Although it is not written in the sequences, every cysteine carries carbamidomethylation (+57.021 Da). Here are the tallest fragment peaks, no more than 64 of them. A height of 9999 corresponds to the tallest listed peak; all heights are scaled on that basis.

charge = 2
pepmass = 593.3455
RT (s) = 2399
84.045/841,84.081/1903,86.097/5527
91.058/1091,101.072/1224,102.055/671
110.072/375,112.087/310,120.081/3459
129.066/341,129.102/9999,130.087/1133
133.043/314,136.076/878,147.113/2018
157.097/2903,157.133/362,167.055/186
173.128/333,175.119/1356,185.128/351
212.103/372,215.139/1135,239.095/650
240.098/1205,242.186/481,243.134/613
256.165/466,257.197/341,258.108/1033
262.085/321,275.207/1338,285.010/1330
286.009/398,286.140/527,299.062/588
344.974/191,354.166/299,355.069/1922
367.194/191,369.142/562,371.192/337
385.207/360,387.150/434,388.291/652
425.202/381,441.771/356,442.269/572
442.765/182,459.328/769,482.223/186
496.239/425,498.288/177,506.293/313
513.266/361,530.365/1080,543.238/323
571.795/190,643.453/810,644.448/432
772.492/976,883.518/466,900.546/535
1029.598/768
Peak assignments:
a1+: 129.102
imm. L/I: 86.097
b1+: 157.097
y1+: 147.113
imm. K-NH3: 84.081
y2+: 275.207
imm. Q: 101.072
int. EQ-H2O: 240.098
int. EL-CO: 215.139
y1-NH3+: 130.087
y5+: 530.365
int. EQ: 258.108
y7+: 772.492
imm. E-H2O: 84.045
y6+: 643.453
y4+: 459.328
y9+: 1029.598
imm. E: 102.055
y3+: 388.291
int. EL: 243.134
y8-NH3++: 442.269
int. EQE-H2O: 369.142
y8+: 900.546
b2+: 286.140
int. IK: 242.186
int. LAA: 256.165
y8-NH3+: 883.518
int. EQE: 387.150
int. LA-CO: 157.133
int. ELAA: 385.207
y8-H2O++: 441.771
int. LA: 185.128
y2-H2O+: 257.197
int. QEL: 371.192
b4+: 543.238
y9-H2O++: 506.293
Possible sequences:
  (+43.01)-IEQELAAIKK, near certain, 99%
Modifications: carbamylation on the N-terminus | Calculated monoisotopic mass: 1184.6765 Da | Error: -0.0 ppm | Share of listed intensity explained: 72% | Bond coverage: 9 of 9 | Species: Homo sapiens | Residues whose order the peaks leave open: none

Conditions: Taxonomy: Homo sapiens. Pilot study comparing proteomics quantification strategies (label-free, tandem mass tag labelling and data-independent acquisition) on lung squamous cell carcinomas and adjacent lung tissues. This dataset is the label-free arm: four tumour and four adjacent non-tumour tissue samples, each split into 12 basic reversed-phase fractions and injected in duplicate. Recorded for this sample: material: lung tissue; clinical group: lung squamous cell carcinoma tumor; method: label-free LC-MS/MS, Q Exactive, basic reversed-phase fractionation; fraction: bRPLC fraction 11. Proteins were subjected to digestion with trypsin. Fragmentation: HCD.